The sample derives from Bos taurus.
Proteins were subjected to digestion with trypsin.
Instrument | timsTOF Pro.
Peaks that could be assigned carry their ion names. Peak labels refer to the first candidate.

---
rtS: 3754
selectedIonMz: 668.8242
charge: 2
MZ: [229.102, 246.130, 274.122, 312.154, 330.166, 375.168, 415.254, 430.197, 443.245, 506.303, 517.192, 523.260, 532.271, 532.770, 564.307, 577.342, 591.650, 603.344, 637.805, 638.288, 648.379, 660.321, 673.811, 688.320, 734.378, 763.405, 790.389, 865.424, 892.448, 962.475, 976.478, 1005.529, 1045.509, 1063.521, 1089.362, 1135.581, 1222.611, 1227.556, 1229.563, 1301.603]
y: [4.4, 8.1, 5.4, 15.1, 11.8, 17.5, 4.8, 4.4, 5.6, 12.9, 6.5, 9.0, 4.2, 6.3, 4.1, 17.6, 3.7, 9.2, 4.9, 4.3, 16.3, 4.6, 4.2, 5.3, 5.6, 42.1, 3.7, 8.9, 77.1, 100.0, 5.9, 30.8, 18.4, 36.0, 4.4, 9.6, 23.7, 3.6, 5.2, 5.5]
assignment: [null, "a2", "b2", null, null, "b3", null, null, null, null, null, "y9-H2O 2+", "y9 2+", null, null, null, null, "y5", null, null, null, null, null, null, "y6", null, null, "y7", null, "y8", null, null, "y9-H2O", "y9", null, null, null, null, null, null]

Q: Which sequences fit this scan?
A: C[Carbamidomethyl]LTPMMSEVIR (0.99)
Likely also present: ISEIEDAAFLAR, 2+, precursor 667.85. Ions: b3 = 330.166; b4 = 443.245; y4 = 506.303; y5 = 577.342; y6 = 648.379; y7 = 763.405; y8 = 892.448; y9 = 1005.529